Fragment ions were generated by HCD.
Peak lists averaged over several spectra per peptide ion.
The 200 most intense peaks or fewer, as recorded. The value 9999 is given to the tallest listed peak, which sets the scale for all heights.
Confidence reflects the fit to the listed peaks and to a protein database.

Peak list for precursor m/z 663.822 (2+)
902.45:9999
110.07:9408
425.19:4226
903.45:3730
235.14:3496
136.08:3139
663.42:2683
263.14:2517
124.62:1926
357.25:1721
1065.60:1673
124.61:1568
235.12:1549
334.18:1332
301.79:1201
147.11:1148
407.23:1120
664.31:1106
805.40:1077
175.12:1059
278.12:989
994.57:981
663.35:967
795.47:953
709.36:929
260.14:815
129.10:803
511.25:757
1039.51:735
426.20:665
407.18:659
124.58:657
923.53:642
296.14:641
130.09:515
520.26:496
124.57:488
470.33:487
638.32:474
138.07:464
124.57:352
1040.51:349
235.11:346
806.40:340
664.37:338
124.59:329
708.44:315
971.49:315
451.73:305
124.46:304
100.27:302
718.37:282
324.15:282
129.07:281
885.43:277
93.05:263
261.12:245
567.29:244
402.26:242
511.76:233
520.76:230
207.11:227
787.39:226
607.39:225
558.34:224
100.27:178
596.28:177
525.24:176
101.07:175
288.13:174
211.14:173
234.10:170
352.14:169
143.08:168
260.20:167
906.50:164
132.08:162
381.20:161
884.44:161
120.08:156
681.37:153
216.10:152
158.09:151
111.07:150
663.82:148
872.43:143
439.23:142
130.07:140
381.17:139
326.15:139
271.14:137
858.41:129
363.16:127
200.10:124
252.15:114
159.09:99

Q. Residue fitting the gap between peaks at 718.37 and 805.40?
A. The spacing of 87.03 matches serine (S), whose residue mass is 87.03.

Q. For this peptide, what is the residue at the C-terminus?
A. It is arginine (R).

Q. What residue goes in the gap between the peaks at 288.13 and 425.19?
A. The observed gap, 137.06, agrees with the residue mass of histidine (H), 137.06.

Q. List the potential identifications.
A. TWHPSC[Carbamidomethyl]GAAALR
P(correct): 99%

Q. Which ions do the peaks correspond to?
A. 902.45 -> y9+, 110.07 -> H immonium, 425.19 -> b3+, 903.45 -> y9+ isotope, 235.12 -> internal HP, 805.40 -> y8+, 175.12 -> y1+, 260.14 -> a2+, 511.25 -> y10-H2O++, 1039.51 -> y10+, 426.20 -> b3+ isotope, 407.18 -> b3-H2O+, 520.26 -> y10++, 1040.51 -> y10+ isotope, 806.40 -> y8+ isotope, 451.73 -> y9++, 718.37 -> y7+, 324.15 -> internal WH, 129.07 -> internal GA, 885.43 -> y9-NH3+, 511.76 -> y10-H2O++ isotope, 520.76 -> y10++ isotope, 787.39 -> y8-H2O+, 558.34 -> y6+, 101.07 -> internal GA-CO, 288.13 -> b2+, 143.08 -> internal AA, 884.44 -> y9-H2O+, 158.09 -> y1-NH3+, 111.07 -> H immonium isotope, 663.82 -> precursor++, 271.14 -> internal GAAA, 200.10 -> internal GAA, 159.09 -> W immonium

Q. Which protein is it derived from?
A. UPF0225 protein YchJ (ychJ, P37052), residues 52 to 63.